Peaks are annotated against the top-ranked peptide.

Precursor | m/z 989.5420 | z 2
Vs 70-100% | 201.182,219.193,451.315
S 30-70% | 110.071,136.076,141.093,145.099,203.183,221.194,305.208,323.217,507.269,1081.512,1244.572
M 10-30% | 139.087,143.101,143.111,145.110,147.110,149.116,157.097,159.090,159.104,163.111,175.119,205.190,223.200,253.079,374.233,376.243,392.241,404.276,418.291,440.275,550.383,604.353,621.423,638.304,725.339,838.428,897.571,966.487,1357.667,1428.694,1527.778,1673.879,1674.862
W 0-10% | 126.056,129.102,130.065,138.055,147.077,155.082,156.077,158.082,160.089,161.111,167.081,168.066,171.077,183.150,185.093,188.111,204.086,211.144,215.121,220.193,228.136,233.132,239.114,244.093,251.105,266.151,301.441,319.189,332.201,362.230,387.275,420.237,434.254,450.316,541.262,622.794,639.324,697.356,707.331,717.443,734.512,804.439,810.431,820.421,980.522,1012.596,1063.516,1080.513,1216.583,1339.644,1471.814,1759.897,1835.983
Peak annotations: [(451.315, "y1 +K(+304.21)"), (550.383, "y2 +V"), (621.423, "y3 +A"), (734.512, "y4 +I"), (897.571, "y5 +Y"), (1012.596, "y6 +D"), (1471.814, "y10"), (392.241, "b1 +(+304.21)-S"), (507.269, "b2 +D"), (638.304, "b3 +M"), (725.339, "b4 +S"), (838.428, "b5 +L"), (966.487, "b6 +Q"), (1081.512, "b7 +D"), (1244.572, "b8 +Y"), (1357.667, "b9 +I"), (1428.694, "b10 +A"), (1527.778, "b11 +V"), (707.331, "b4-H2O"), (820.421, "b5-H2O"), (1063.516, "b7-H2O"), (1339.644, "b9-H2O"), (810.431, "a5"), (1216.583, "a8"), (980.522, "p-H2O++"), (136.076, "Imm-Y")]
Interpretation: (+304.21)-SDMSLQDYIAVK(+304.21)
Confidence in the match: firm
Not ruled out: n/a
Modifications: an iTRAQ 8-plex tag on the N-terminus and an iTRAQ 8-plex tag on K12
Formula: C73[13C]14H144N20[15N]2O27S
Monoisotopic mass: 1977.0702 Da
Precursor mass error: -0.4 ppm
Share of listed intensity explained: 35%
Bonds covered: 11 of 11
From protein: Small ribosomal subunit protein uS7 domain-containing protein (C7M84_023744, A0A423U2Y2)
Measured neutral mass: 1977.069 Da

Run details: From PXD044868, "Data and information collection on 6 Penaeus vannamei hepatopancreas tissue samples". Species sampled: Penaeus vannamei. Conditions of this sample: material: hepatopancreas; treatment: white spot syndrome virus infection; time: 12 h post infection. The protease used was trypsin. For these measurements the instrument was Q Exactive HF.